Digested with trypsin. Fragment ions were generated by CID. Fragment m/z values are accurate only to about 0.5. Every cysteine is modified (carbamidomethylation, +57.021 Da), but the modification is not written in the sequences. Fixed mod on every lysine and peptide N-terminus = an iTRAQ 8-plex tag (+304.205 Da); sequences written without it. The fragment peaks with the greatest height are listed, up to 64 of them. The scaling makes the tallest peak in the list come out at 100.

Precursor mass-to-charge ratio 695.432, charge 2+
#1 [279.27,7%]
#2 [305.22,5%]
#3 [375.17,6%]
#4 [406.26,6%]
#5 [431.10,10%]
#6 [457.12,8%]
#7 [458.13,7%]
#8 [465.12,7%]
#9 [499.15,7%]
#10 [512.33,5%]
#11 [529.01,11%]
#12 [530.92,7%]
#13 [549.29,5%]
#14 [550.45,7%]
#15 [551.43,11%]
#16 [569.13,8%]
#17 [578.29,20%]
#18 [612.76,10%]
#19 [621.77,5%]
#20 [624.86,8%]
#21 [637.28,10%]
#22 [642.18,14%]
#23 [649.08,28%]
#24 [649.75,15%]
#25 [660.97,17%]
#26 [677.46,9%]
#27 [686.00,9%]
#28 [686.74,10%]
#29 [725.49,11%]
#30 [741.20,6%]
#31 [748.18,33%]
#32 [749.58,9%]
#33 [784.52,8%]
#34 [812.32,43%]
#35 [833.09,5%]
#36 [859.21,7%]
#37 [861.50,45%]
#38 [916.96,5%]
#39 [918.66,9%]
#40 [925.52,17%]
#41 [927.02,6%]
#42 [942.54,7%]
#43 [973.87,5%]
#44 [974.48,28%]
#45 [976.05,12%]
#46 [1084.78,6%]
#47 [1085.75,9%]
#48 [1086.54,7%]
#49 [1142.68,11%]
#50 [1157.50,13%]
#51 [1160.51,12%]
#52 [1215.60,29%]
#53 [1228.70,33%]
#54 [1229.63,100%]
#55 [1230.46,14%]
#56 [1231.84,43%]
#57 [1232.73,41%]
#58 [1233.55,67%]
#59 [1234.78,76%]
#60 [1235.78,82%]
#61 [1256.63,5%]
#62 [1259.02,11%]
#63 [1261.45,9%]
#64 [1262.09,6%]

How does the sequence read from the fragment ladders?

Converting the precursor at m/z 695.432 (2+) to neutral mass gives 1388.849 Da.

y series from the C-terminal end, starting value H2O + H+ (19.018):
y ion 529.01: +509.99 = a stretch that the mass alone does not identify
y ion 642.18: +113.17 = L/I
y ion 741.20: +99.02 = V
y ion 812.32: +71.12 = A
y ion 925.52: +113.20 = L/I
From the final y ion to the whole peptide (MH+): 464.34 = C(+57.02) with the terminal +304.21

b series, N-terminal end first, starting from the mass of a proton (1.007):
b1 465.12: +464.11 = C(+57.02) with the terminal +304.21
b2 578.29: +113.17 = L/I
b3 649.08: +70.79 = A
b4 748.18: +99.10 = V
b5 861.50: +113.32 = L/I
b6 974.48: +112.98 = L/I
b8 1215.60: +241.12 = possibly L/I + Q (order not shown)
MH+ minus water minus the last b ion: 156.25 = R

Sequence with mass gaps: CLAVLL(241.12 Da)R. Mass does not tell L from I, so L stands for either.

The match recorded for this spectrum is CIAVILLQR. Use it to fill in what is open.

Gap 241.12 -> LQ (241.143)
Total: 1388.848 Da calculated, 1388.849 Da from the precursor.

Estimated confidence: confident, 99%
Fragment matches: 465.12 is b1, 512.33 is y4-NH3, 529.01 is y4, 578.29 is b2, 642.18 is y5, 649.08 is b3, 741.20 is y6, 748.18 is b4, 812.32 is y7, 861.50 is b5, 925.52 is y8, 974.48 is b6, 1215.60 is b8